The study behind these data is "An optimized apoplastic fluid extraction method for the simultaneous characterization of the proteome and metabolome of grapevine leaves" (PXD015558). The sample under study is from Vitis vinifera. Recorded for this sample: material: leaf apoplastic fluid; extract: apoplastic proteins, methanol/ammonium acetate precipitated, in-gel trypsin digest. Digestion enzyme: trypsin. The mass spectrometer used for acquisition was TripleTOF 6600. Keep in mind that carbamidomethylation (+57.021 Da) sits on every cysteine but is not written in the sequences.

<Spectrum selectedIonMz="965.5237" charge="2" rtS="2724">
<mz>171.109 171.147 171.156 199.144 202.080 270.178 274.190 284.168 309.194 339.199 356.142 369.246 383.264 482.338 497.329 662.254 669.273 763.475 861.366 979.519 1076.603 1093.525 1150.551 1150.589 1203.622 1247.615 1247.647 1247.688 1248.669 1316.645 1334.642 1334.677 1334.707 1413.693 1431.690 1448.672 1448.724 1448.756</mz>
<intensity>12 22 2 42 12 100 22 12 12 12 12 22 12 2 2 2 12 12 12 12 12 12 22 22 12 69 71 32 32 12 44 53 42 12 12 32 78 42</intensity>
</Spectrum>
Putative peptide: VVAVLNSPGNSETFQIVR - 99%
Mass error: +0.5 ppm
Explained intensity: 56%
Neutral mass: 1929.033 Da
Residues whose order the peaks leave open: G9-N10, S11-E12, T13-I16, V17-R18
Peak assignments:
- a2, 171.15
- b2, 199.14
- int NS, 202.08
- b3, 270.18
- y2, 274.19
- b4, 369.25
- int VAVL, 383.26
- b5, 482.34
- y4-H2O, 497.33
- y6, 763.48
- y8, 979.52
- y10, 1150.59
- y11, 1247.65
- y11 isotope, 1248.67
- y12-H2O, 1316.65
- y12, 1334.68
- y13-NH3, 1431.69
- y13, 1448.72